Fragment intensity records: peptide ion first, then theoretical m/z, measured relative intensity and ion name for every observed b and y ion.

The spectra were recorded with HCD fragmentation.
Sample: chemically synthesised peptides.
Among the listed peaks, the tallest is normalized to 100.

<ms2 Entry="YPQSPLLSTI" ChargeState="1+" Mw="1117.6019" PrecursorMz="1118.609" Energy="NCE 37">
<MZ>233.150 261.123 320.182 389.182 433.266 476.214 573.267 643.403 686.351</MZ>
<RelativeIntensity>26 56 9 58 6 100 17 29 20</RelativeIntensity>
<annotation>"y2" "b2" "y3" "b3" "y4" "b4" "b5" "y6" "b6"</annotation>
</ms2>

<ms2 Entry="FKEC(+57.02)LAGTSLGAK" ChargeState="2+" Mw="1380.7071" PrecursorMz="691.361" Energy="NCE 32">
<MZ>147.113 218.150 275.171 276.171 388.255 405.213 475.287 565.244 576.335 617.827 633.357 678.328 704.394 749.365 806.387 817.478 907.434 977.508 1106.551 1107.550</MZ>
<RelativeIntensity>21 9 28 51 13 32 19 10 11 48 52 7 63 7 4 36 5 60 100 54</RelativeIntensity>
<annotation>"y1" "y2" "y3" "b2" "y4" "b3" "y5" "b4" "y6" "y12^2" "y7" "b5" "y8" "b6" "b7" "y9" "b8" "y10" "y11" "b10"</annotation>
</ms2>

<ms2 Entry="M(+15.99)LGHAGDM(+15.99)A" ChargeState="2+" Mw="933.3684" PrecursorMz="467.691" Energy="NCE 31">
<MZ>237.090 261.127 318.148 349.650 423.168 455.207 480.176 526.244 674.256 698.293 787.340</MZ>
<RelativeIntensity>17 18 37 64 10 21 11 11 29 100 8</RelativeIntensity>
<annotation>"y2" "b2" "b3" "b7^2" "b8^2" "b4" "y5" "b5" "y7" "b7" "y8"</annotation>
</ms2>

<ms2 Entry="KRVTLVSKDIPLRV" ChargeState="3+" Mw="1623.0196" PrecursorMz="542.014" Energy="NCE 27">
<MZ>118.086 242.666 349.240 420.769 456.803 464.285 484.324 485.319 514.317 570.859 597.408 598.404 675.927 697.472 712.435 784.504 840.530 912.599 927.562 1027.626</MZ>
<RelativeIntensity>4 6 10 17 59 23 100 21 73 93 37 19 5 40 86 21 8 3 17 4</RelativeIntensity>
<annotation>"y1" "y4^2" "b6^2" "y7^2" "b8^2" "y8^2" "y4" "b4" "b9^2" "b10^2" "y5" "b5" "b12^2" "b6" "y6" "b7" "y7" "b8" "y8" "b9"</annotation>
</ms2>

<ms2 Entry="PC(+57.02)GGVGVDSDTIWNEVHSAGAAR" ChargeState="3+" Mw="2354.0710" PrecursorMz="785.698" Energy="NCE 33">
<MZ>175.119 246.156 258.091 315.112 317.193 335.175 372.134 374.215 384.709 445.252 449.230 471.202 506.252 528.224 532.284 599.292 627.292 655.834 669.343 706.357 742.319 763.871 768.411 807.387 864.900 897.454 942.945 944.378 992.480 1011.497 1045.426 1049.501 1129.516 1158.510 1197.576 1310.660 1411.708 1526.735 1613.767 1728.794</MZ>
<RelativeIntensity>19 7 71 21 4 25 39 27 8 28 4 37 12 17 80 44 20 8 100 10 14 3 43 10 11 29 16 12 5 50 9 11 5 11 61 11 7 2 3 5</RelativeIntensity>
<annotation>"y1" "y2" "b2" "b3" "y3" "y7^2" "b4" "y4" "y8^2" "y5" "y9^2" "b5" "y10^2" "b6" "y6" "y11^2" "b7" "y12^2" "y7" "y13^2" "b8" "y14^2" "y8" "y15^2" "y16^2" "y9" "y18^2" "b10" "y19^2" "y10" "b11" "y21^2" "y22^2" "b12" "y11" "y12" "y13" "y14" "y15" "y16"</annotation>
</ms2>

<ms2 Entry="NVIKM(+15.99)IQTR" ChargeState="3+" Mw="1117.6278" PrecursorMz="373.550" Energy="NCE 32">
<MZ>175.119 214.119 276.167 327.203 332.676 396.723 404.225 453.266 502.800 517.309 664.345 792.440</MZ>
<RelativeIntensity>35 14 51 5 2 100 68 25 1 86 83 16</RelativeIntensity>
<annotation>"y1" "b2" "y2" "b3" "y5^2" "y6^2" "y3" "y7^2" "y8^2" "y4" "y5" "y6"</annotation>
</ms2>

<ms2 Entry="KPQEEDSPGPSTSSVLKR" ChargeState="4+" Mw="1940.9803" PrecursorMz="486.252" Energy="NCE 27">
<MZ>175.119 208.653 226.155 258.187 301.703 303.214 306.653 325.526 344.533 345.219 354.214 364.167 376.884 395.743 405.895 407.682 416.298 439.259 456.209 483.256 484.720 487.251 487.785 515.366 516.296 564.822 602.398 605.302 608.338 612.299 665.852 689.430 727.326 790.478 814.358 877.510 968.432 974.563 1031.584</MZ>
<RelativeIntensity>3 1 7 1 1 3 1 26 1 1 3 4 100 4 6 9 6 8 2 5 2 4 71 2 68 94 4 1 5 7 1 7 30 6 45 6 4 1 2</RelativeIntensity>
<annotation>"y1" "y3^2" "b2" "y4^2" "y5^2" "y2" "b5^2" "y9^3" "y10^3" "y6^2" "b3" "b6^2" "y11^3" "y7^2" "y12^3" "b7^2" "y3" "y8^2" "b8^2" "b4" "b9^2" "y14^3" "y9^2" "y4" "y10^2" "y11^2" "y5" "y17^3" "y12^2" "b5" "y13^2" "y6" "b6" "y7" "b7" "y8" "b9" "y9" "y10"</annotation>
</ms2>